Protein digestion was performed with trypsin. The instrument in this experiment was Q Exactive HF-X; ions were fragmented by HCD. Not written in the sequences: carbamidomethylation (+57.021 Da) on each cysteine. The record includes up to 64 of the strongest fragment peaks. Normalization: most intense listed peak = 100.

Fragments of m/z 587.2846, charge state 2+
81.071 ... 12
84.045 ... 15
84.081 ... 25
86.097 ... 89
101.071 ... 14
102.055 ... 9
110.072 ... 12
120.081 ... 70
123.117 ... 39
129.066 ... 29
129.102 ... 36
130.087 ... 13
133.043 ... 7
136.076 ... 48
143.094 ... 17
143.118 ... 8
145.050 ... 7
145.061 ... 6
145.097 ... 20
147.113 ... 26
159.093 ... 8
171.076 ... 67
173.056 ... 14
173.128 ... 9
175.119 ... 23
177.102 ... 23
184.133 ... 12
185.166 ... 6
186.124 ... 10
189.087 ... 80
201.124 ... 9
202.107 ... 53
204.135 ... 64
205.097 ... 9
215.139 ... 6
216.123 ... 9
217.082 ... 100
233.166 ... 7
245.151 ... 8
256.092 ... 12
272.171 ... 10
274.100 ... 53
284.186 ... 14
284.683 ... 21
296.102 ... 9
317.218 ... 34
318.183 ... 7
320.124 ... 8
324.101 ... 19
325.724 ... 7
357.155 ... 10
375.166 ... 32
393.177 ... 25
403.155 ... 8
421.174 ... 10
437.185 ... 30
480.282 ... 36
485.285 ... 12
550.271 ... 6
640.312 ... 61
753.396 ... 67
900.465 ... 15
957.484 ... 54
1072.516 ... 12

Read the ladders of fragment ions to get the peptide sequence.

The precursor, m/z 587.2846 with charge state 2+, has neutral mass 1172.555 Da.

Reading the y ions from the C-terminus, with water plus a proton (19.018) as the start:
y1 147.113: +128.095 = K
y2 204.135: +57.022 = G
y3 317.218: +113.083 = L/I
y4 480.282: +163.064 = Y
y5 640.312: +160.030 = C(+57.02)
y6 753.396: +113.084 = L/I
y7 900.465: +147.069 = F
y8 957.484: +57.019 = G
y9 1072.516: +115.032 = D
Difference between MH+ and the last y ion: 101.05 = T

b ladder (N-terminus first), start = proton (1.007):
b2 217.082: +216.075 = tentatively D + T, or E + S, order unknown
b4 421.174: +204.092 = tentatively F + G, order unknown

TDGFLCYLGK is the matched peptide, and its calculated mass is 1172.554 Da. The mass differences alone cannot distinguish L from I.

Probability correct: 0.99
Ions assigned: b2 = 217.082, imm(L/I) = 86.097, a2 = 189.087, imm(F) = 120.081, y6 = 753.396, y2 = 204.135, y5 = 640.312, y8 = 957.484, imm(Y) = 136.076, y1-H2O = 129.102, y4 = 480.282, y3 = 317.218, int(LCY) = 437.185, y1 = 147.113, imm(K-NH3) = 84.081, a4 = 393.177, int(GF-CO) = 177.102, int(CY) = 324.101, y7 = 900.465, int(DG) = 173.056, y1-NH3 = 130.087, b3-H2O = 256.092, y9 = 1072.516, b4 = 421.174, y2-H2O = 186.124, int(GF) = 205.097, int(DGF) = 320.124, imm(C(cam)) = 133.043, int(GFL) = 318.183, int(LCYL) = 550.271, int(DG-CO) = 145.061